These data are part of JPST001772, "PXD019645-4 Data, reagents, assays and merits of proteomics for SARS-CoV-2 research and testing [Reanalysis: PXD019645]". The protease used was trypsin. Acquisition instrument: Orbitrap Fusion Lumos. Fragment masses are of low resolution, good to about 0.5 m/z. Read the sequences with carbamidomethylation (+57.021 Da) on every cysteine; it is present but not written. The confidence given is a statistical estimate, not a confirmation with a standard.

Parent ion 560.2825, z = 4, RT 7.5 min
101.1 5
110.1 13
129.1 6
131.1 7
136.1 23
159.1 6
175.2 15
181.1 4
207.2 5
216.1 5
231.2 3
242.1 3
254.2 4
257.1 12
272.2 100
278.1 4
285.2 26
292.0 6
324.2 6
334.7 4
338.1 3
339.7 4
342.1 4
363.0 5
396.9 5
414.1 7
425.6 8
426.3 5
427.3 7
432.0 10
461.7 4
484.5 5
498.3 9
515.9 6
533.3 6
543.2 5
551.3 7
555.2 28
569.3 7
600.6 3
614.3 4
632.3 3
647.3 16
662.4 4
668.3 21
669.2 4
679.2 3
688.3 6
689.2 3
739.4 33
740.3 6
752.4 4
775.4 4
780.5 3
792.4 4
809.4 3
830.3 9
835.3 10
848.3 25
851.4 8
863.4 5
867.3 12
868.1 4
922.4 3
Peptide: ASQASTHGNLAVAYQALGAHDR
Assignment confidence: firm
Modified residues: none; Monoisotopic mass: 2237.0937 Da; Precursor mass error: +3.2 ppm; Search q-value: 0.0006; Precursor neutral mass: 2237.101 Da; Stretches of unproven order: A1-S2, Q3-V12, A13-Y14, A19-D21
Peak identities: 110.1 (imm(H)), 131.1 (a2+), 136.1 (imm(Y)), 159.1 (b2+), 175.2 (y1+), 272.2 (y2-H2O+), 498.3 (y4+), 555.2 (y5+), 569.3 (b12++), 668.3 (y6+), 669.2 (y6+ iso1), 739.4 (y7+), 867.3 (y8+), 868.1 (y8+ iso1)